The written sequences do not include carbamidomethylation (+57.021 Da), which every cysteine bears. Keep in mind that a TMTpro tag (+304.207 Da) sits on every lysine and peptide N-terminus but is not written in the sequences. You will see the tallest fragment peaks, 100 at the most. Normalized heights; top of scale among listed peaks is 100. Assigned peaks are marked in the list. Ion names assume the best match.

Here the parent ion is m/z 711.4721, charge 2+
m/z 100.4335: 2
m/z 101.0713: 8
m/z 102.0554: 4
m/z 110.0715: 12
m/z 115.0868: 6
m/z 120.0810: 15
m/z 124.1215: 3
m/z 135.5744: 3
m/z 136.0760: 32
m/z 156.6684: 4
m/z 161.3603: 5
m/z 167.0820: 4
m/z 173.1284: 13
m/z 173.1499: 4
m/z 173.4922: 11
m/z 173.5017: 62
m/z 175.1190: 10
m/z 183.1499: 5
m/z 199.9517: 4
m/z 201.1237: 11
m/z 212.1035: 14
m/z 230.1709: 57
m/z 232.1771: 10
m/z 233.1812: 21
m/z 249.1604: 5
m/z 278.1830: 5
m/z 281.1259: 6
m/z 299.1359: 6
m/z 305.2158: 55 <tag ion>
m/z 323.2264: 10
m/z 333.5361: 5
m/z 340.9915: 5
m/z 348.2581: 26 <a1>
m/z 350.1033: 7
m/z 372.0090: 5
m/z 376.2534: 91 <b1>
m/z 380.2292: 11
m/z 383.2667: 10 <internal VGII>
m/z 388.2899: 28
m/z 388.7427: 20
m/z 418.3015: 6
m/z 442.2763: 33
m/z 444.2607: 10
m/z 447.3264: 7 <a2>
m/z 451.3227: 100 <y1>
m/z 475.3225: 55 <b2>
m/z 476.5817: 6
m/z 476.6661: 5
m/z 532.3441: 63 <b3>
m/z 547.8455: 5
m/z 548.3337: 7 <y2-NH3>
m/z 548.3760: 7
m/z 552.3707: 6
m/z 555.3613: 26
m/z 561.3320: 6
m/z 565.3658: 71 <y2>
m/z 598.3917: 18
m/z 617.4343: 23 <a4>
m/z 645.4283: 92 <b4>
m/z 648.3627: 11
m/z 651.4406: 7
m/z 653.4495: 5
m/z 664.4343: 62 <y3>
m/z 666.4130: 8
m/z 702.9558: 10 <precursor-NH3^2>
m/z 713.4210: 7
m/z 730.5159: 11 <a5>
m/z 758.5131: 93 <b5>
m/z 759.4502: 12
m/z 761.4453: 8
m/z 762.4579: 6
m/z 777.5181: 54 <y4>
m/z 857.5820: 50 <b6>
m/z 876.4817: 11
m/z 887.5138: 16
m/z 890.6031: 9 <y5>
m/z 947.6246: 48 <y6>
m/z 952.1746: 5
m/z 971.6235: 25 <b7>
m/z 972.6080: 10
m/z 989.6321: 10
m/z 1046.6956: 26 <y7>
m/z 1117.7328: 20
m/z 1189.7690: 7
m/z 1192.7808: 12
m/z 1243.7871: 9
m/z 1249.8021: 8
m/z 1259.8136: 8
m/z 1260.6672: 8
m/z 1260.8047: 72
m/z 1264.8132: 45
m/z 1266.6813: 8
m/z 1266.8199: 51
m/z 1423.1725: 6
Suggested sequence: AVGIIVNK (confidence 99%)
Modified residues: only the fixed ones | Share of listed intensity explained: 51% | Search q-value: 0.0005 | Source protein: Large ribosomal subunit protein eL21 (Rpl21, O09167) | Protein's organism: Mus musculus | Neutral mass: 1420.930 Da | Cleavage: one end was not made by the enzyme

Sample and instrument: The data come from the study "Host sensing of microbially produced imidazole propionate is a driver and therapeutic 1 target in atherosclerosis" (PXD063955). Source organism: Mus musculus. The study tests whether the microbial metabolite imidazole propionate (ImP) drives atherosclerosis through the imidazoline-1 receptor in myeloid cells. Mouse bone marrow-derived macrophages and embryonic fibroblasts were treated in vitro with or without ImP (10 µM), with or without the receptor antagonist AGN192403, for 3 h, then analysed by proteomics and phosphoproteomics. Digestion protease: trypsin. Instrument = Orbitrap Fusion; fragmentation = HCD.